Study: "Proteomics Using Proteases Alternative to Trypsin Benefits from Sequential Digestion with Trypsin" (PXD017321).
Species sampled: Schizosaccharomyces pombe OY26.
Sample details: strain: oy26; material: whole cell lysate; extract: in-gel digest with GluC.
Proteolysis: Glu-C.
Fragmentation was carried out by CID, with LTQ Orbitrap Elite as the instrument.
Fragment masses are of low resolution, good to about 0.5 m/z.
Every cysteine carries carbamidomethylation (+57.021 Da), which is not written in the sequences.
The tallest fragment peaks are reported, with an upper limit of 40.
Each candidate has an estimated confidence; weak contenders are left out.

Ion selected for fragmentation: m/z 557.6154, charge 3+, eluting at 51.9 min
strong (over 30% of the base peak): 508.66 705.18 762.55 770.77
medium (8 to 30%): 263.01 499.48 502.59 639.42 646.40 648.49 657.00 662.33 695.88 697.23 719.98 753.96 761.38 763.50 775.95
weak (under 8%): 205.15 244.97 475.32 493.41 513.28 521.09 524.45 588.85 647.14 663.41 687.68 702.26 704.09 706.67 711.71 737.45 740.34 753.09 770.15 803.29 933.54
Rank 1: MTDKYTKVKAELDE
Probability correct: 0.99
PTMs: none; Elemental formula: C72H119N17O26S; Error: +0.6 ppm; Bonds covered: 9 of 13; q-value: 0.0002; Neutral mass: 1669.824 Da; Residues whose order the peaks leave open: K4-T6, K9-E11
Ions assigned: 205.15 [a(2)] | 244.97 [y(2)-H2O] | 263.01 [y(2)] | 475.32 [b(8)-H2O^2+] | 508.66 [b(13)^3+] | 639.42 [b(11)-H2O^2+ or b(5)] | 648.49 [b(11)^2+] | 662.33 [y(11)^2+] | 695.88 [b(12)-H2O^2+] | 704.09 [y(6)] | 705.18 [b(12)^2+] | 719.98 [y(12)^2+] | 740.34 [b(6)] | 761.38 [y(13)-H2O^2+] | 762.55 [b(13)^2+] | 770.77 [y(13)^2+] | 803.29 [y(7)]